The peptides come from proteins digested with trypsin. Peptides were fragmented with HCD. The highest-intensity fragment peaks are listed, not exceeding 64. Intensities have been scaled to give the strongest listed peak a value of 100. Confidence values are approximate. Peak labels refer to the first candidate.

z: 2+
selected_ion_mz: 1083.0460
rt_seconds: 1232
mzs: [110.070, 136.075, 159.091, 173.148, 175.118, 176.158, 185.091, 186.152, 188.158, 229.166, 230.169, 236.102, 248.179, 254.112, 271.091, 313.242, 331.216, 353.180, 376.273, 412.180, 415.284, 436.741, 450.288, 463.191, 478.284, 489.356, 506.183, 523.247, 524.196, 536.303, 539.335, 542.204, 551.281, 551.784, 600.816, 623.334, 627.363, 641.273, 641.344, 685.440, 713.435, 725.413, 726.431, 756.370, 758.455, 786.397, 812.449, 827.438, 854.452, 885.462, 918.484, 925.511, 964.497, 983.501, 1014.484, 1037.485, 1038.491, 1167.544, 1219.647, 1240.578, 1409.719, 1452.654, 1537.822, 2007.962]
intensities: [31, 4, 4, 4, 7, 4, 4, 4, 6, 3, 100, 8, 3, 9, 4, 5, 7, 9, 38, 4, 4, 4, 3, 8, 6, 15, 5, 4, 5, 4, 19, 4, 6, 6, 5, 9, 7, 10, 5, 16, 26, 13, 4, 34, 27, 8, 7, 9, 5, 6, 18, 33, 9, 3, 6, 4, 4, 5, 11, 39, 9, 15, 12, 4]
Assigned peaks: 376.273 (y1 +K(+229.16)) | 536.303 (y2 +C(+57.02)) | 623.334 (y3 +S) | 786.397 (y4 +Y) | 885.462 (y5 +V) | 1409.719 (y10) | 331.216 (b1 +(+229.16)-T) | 478.284 (b2 +F) | 641.344 (b3 +Y) | 756.370 (b4 +D) | 1167.544 (b8) | 450.288 (a2) | 136.075 (Imm-Y) | 230.169 (whole tag)
Likeliest peptide: (+229.16)-TFYDPGEQIVYSC(+57.02)K(+229.16) 0.99
Mods: a TMT 6/10/11-plex tag on the N-terminus, carbamidomethylation on C13 and a TMT 6/10/11-plex tag on K14
Monoisotopic mass: 2164.0916 Da
Mass error: -6.6 ppm
Explained intensity: 33%
Bond coverage: 10 of 13
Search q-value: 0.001
Observed mass: 2164.077 Da
Stretches of unproven order: P5-Q8